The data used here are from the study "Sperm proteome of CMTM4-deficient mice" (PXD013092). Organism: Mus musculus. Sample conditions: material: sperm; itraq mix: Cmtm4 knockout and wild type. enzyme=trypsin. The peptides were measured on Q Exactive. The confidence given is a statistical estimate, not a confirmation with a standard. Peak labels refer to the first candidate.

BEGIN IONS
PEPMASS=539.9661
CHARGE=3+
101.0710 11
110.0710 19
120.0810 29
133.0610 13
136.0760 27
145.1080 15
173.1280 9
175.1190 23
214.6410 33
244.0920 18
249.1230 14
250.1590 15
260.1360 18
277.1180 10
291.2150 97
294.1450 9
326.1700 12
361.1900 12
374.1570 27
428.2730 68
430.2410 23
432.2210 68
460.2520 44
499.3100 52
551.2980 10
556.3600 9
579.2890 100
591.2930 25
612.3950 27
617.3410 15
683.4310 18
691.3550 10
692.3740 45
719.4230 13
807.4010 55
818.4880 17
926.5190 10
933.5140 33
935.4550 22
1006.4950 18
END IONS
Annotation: 291.2150 -> y1 +K[iTRAQ4plex], 428.2730 -> y2 +H, 214.6410 -> y2^2, 499.3100 -> y3 +A, 250.1590 -> y3^2, 612.3950 -> y4 +L, 683.4310 -> y5 +A, 926.5190 -> y7 +DQ, 432.2210 -> b3 +[iTRAQ4plex]-ATD, 579.2890 -> b4 +F, 692.3740 -> b5 +I, 807.4010 -> b6 +D, 935.4550 -> b7 +Q, 1006.4950 -> b8 +A, 551.2980 -> a4, 244.0920 -> internal-DQ, 101.0710 -> imm(Q), 110.0710 -> imm(H), 120.0810 -> imm(F), 145.1080 -> cleaved tag
Shortlist:
#1 [iTRAQ4plex]-ATDFIDQALAHK[iTRAQ4plex]: 99%
Calculated monoisotopic mass: 1616.8766 Da; Protein match: Dual specificity protein phosphatase 3 (Dusp3, Q9D7X3); Protein positions: 105-116; Taxon: Mus musculus; Precursor neutral mass: 1616.876 Da; Order not fixed by the main ion series: A1-D3